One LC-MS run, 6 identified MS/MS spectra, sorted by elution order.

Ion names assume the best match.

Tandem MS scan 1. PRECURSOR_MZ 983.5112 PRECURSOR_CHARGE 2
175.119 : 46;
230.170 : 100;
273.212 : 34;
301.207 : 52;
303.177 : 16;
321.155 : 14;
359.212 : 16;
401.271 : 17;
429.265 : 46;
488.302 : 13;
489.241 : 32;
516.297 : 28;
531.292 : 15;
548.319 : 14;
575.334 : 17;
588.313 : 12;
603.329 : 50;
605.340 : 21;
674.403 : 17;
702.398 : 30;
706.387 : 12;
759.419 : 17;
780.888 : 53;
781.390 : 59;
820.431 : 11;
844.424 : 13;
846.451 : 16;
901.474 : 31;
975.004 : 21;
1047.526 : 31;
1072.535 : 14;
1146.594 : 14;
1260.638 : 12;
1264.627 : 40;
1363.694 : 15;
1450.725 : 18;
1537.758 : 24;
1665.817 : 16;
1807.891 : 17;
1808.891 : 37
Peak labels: [(230.170, "whole tag"), (301.207, "b1"), (603.329, "b4"), (175.119, "y1"), (429.265, "b2"), (1264.627, "y12"), (273.212, "a1"), (1047.526, "b9"), (702.398, "b5"), (516.297, "b3"), (1537.758, "y15"), (605.340, "y5"), (975.004, "prec-NH3^2"), (1450.725, "y14"), (674.403, "a5"), (575.334, "a4"), (759.419, "b6"), (401.271, "a2"), (846.451, "b7"), (1665.817, "y16"), (531.292, "y4-NH3"), (1363.694, "y13"), (321.155, "y2-NH3"), (1146.594, "b10"), (548.319, "y4"), (488.302, "a3"), (706.387, "y6"), (588.313, "y5-NH3"), (1260.638, "b11"), (820.431, "y7")]
Top candidate: (+229.16)-AQSSVGSSNVNTGPLYR
Probability: 99%
Molecular formula: C80[13C]4H137N24[15N]O29; Share of listed intensity explained: 73%; Bonds covered: 13 of 16

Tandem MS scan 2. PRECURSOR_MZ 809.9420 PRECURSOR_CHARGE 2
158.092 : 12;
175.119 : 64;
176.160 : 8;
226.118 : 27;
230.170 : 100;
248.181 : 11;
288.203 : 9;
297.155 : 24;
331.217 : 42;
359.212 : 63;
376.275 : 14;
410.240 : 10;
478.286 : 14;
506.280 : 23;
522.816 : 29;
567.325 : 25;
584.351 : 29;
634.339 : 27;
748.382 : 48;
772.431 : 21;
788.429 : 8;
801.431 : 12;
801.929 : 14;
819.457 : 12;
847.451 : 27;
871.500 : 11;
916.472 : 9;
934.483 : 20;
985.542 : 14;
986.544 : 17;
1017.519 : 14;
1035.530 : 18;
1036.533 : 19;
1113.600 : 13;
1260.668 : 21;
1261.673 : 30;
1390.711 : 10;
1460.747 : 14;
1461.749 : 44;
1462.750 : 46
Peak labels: [(230.170, "whole tag"), (175.119, "y1"), (359.212, "b1"), (748.382, "b4"), (331.217, "a1"), (1261.673, "y11 iso1"), (584.351, "y5"), (634.339, "b3"), (847.451, "b5"), (226.118, "PQ internal"), (567.325, "y5-NH3"), (297.155, "PQA internal"), (506.280, "b2"), (1260.668, "y11"), (772.431, "y7"), (934.483, "b6"), (1036.533, "b7 iso1"), (1035.530, "b7"), (986.544, "y9 iso1"), (478.286, "a2"), (985.542, "y9"), (801.929, "prec-NH3^2 iso1"), (1017.519, "b7-H2O"), (1113.600, "y10"), (158.092, "y1-NH3"), (801.431, "prec-NH3^2"), (819.457, "a5"), (871.500, "y8"), (410.240, "PQAL internal"), (916.472, "b6-H2O"), (288.203, "y2")]
Top candidate: (+229.16)-EFQNVSTPQALR
Probability: 99%
Molecular formula: C68[13C]4H116N19[15N]O22; Share of listed intensity explained: 81%; Bonds covered: 9 of 11

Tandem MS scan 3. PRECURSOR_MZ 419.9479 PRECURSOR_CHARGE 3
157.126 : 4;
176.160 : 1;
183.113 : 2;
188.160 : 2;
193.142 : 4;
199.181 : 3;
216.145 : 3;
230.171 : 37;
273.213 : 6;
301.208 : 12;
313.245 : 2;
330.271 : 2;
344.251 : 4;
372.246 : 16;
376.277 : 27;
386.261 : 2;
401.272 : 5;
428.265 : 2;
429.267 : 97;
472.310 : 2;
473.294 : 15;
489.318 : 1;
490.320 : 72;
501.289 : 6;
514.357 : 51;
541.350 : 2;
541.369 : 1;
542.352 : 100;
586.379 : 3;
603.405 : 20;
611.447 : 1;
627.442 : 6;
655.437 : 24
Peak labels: [(542.352, "b4"), (429.267, "b3"), (490.320, "y2"), (514.357, "a4"), (230.171, "whole tag"), (376.277, "y1"), (655.437, "b5"), (603.405, "y3"), (372.246, "b2"), (473.294, "y2-NH3"), (301.208, "b1"), (627.442, "a5"), (273.213, "a1"), (401.272, "a3"), (344.251, "a2"), (586.379, "y3-NH3"), (472.310, "y2-H2O")]
Top candidate: (+229.16)-AAGLLLNK(+229.16)
Probability: 99%
Molecular formula: C52[13C]8H106N12[15N]2O14; Share of listed intensity explained: 93%; Bonds covered: 7 of 7

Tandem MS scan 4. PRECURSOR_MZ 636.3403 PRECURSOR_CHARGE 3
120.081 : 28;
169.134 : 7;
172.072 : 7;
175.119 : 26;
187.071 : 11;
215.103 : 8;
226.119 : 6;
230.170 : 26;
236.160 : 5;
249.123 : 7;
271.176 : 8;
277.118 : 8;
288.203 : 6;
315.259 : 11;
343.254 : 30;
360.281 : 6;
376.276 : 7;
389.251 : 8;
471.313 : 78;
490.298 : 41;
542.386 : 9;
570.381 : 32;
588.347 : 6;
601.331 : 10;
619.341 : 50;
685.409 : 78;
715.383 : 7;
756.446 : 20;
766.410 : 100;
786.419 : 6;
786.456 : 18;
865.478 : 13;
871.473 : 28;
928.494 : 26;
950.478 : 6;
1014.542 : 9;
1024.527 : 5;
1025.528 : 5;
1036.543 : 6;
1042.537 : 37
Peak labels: [(766.410, "y6"), (471.313, "b2"), (685.409, "b4"), (619.341, "y5"), (490.298, "y4"), (1042.537, "b8"), (570.381, "b3"), (343.254, "b1"), (871.473, "b6"), (120.081, "Imm-F"), (175.119, "y1"), (230.170, "whole tag"), (928.494, "b7"), (756.446, "b5"), (865.478, "y7"), (187.071, "DA internal"), (315.259, "a1"), (601.331, "y5-H2O"), (542.386, "a3"), (1014.542, "a8"), (215.103, "VD internal"), (277.118, "FE internal"), (271.176, "y2-NH3"), (389.251, "y3"), (249.123, "FE-CO internal"), (172.072, "GN internal"), (288.203, "y2"), (1036.543, "y9"), (1025.528, "b8-H2O iso1"), (1024.527, "b8-H2O")]
Top candidate: (+229.16)-IQVDADGNVFETTLR
Probability: 99%
Molecular formula: C80[13C]4H136N21[15N]O28; Share of listed intensity explained: 91%; Bonds covered: 14 of 14

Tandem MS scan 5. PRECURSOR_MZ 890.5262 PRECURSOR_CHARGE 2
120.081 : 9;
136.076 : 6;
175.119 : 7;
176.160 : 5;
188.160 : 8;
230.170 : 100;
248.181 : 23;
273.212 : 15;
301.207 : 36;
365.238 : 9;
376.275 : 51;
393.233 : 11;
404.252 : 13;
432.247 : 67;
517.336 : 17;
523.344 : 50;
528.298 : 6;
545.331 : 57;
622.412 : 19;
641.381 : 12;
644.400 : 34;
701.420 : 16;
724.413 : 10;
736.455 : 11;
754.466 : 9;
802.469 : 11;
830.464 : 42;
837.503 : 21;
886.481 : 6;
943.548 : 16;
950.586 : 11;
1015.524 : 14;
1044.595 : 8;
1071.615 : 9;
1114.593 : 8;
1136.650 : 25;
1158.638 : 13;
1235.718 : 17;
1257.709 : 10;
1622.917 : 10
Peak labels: [(230.170, "whole tag"), (432.247, "b2"), (545.331, "b3"), (376.275, "y1"), (523.344, "y2"), (830.464, "b6"), (301.207, "b1"), (644.400, "b4"), (1136.650, "y8"), (837.503, "y5"), (622.412, "y3"), (1235.718, "y9"), (517.336, "a3"), (943.548, "b7"), (701.420, "b5"), (273.212, "a1"), (1158.638, "b9"), (404.252, "a2"), (736.455, "y4"), (950.586, "y6"), (802.469, "a6"), (1257.709, "b10"), (120.081, "Imm-F"), (1044.595, "b8")]
Top candidate: (+229.16)-AMIVGEITNVFK(+229.16)
Probability: 99%
Molecular formula: C76[13C]8H140N16[15N]2O21S; Share of listed intensity explained: 81%; Bonds covered: 11 of 11

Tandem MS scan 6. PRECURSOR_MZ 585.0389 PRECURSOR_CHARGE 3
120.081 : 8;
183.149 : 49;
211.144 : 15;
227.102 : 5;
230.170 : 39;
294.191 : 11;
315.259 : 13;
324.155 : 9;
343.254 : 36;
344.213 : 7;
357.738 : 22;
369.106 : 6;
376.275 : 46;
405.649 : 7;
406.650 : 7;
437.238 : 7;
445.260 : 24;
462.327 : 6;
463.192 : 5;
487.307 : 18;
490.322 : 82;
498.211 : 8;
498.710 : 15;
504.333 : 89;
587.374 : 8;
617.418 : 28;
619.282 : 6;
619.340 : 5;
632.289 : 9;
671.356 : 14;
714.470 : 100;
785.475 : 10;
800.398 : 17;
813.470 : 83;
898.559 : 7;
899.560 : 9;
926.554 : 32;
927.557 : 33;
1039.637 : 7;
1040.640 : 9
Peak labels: [(714.470, "y4"), (504.333, "y2"), (813.470, "b5"), (490.322, "b2"), (183.149, "LP-CO internal"), (376.275, "y1"), (230.170, "whole tag"), (343.254, "b1"), (927.557, "b6 iso1"), (926.554, "b6"), (617.418, "y3"), (357.738, "y4^2"), (487.307, "y2-NH3"), (211.144, "LP internal"), (315.259, "a1"), (785.475, "a5"), (324.155, "PPE internal"), (1040.640, "b7 iso1"), (120.081, "Imm-F"), (587.374, "b3"), (437.238, "PPEL internal"), (898.559, "a6"), (1039.637, "b7"), (462.327, "a2"), (227.102, "PE internal")]
Top candidate: (+229.16)-IFPPELLPIQK(+229.16)
Probability: 99%
Molecular formula: C80[13C]8H143N15[15N]2O19; Share of listed intensity explained: 83%; Bonds covered: 9 of 10

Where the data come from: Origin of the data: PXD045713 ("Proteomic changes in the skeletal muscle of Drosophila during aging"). The analysed material came from Drosophila melanogaster. Sample conditions: run type: fraction series; strain: w1118; material: thorax (skeletal muscle), male; mixed conditions: age 1 week and 8 weeks; fraction: 14. Digestion of the proteins employed trypsin. Acquisition: HCD on Orbitrap Fusion.